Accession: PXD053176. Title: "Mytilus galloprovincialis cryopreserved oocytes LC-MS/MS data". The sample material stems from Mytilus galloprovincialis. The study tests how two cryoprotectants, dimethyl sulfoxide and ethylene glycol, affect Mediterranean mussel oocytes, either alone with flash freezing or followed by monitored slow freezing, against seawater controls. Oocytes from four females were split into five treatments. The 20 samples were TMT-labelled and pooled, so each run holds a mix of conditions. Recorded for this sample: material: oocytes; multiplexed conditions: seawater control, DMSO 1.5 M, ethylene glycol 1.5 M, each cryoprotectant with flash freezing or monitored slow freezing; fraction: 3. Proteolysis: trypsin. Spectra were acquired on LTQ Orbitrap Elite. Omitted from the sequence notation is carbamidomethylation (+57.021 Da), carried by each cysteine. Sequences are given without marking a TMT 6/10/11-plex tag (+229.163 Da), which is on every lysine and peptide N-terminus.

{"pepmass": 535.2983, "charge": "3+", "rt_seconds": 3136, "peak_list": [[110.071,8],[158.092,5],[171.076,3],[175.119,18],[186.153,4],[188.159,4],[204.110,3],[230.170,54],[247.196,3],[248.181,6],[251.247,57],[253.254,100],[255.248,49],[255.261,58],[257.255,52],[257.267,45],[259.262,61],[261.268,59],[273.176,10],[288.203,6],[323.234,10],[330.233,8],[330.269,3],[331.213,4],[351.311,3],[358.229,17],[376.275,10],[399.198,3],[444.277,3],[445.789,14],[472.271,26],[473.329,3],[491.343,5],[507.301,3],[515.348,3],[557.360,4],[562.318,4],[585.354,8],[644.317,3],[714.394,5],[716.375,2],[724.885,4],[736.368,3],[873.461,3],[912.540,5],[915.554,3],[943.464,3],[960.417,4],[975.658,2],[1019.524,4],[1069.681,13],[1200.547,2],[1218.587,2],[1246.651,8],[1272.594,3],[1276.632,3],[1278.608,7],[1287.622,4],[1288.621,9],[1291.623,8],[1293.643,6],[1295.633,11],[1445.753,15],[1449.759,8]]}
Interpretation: QNIENDKER
Conf.: 90%
Mods: only the fixed ones; Formula: C61[13C]8H116N18[15N]2O23; Error: -0.0 ppm; Matched intensity: 19%; Bond coverage: 6 of 8; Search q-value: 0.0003; Protein match: Uncharacterized protein (MGAL_10B000545, A0A8B6EBI0); Taxon: Mytilus galloprovincialis; Precursor neutral mass: 1602.873 Da; Residues the ladder does not order: N5-D6, K7-E8
Matched peaks: 158.09 [y1-NH3], 175.12 [y1], 230.17 [intact tag], 330.23 [a1], 331.21 [y3++], 358.23 [b1], 444.28 [a2], 472.27 [b2], 557.36 [a3], 585.35 [b3], 714.39 [b4], 873.46 [y5-NH3], 943.46 [b6], 1019.52 [y6], 1246.65 [y8]